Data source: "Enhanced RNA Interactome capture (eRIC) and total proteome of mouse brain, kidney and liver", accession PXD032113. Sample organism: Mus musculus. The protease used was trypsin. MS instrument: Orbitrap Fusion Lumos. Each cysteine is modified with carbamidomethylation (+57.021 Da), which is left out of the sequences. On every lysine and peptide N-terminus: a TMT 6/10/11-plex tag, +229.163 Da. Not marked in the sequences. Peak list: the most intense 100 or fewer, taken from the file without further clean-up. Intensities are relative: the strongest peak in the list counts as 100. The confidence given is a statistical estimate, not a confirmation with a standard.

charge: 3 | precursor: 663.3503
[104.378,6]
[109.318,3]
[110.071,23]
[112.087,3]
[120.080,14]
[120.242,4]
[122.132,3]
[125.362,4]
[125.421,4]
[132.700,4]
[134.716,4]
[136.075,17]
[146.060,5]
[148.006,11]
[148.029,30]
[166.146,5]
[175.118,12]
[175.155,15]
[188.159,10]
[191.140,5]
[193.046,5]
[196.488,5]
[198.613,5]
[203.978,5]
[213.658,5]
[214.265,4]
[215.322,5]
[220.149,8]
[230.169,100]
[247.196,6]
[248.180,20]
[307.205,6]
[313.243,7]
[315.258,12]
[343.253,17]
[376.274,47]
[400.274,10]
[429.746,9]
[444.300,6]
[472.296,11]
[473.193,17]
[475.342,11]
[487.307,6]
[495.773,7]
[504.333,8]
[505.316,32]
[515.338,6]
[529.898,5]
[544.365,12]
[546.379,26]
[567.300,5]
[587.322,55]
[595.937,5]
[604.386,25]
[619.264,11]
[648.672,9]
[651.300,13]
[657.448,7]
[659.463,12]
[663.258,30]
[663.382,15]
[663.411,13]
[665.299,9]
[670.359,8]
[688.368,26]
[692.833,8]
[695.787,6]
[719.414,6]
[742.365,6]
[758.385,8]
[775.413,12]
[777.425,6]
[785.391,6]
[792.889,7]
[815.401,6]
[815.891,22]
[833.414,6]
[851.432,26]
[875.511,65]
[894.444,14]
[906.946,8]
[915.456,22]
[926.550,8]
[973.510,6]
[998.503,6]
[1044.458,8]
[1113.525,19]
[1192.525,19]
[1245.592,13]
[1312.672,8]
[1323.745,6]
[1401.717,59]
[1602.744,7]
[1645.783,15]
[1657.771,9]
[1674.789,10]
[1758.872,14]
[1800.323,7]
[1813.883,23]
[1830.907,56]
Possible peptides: {"LEDTYFDRDVEK": 0.99}
Precursor mass error: -0.7 ppm; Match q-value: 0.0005; Protein match: Hydroxymethylglutaryl-CoA synthase, cytoplasmic (Hmgcs1, Q8JZK9); Residues: 306-317; Organism: Mus musculus; Neutral mass: 1987.029 Da
Peaks accounted for:
230.169 whole tag
875.511 y5
1401.717 y9
587.322 b3
376.274 y1
505.316 y2
688.368 b4
851.432 b5
604.386 y3
1113.525 b7
136.075 imm Y
343.253 b1
1645.783 y11
120.080 imm F
315.258 a1
472.296 b2
429.746 y5-NH3 2+
670.359 b4-H2O
692.833 b9 2+
495.773 y6 2+
487.307 y2-H2O
742.365 b10 2+
998.503 b6
973.510 y6-NH3
833.414 b5-H2O
444.300 a2
719.414 y4
112.087 imm R-NH3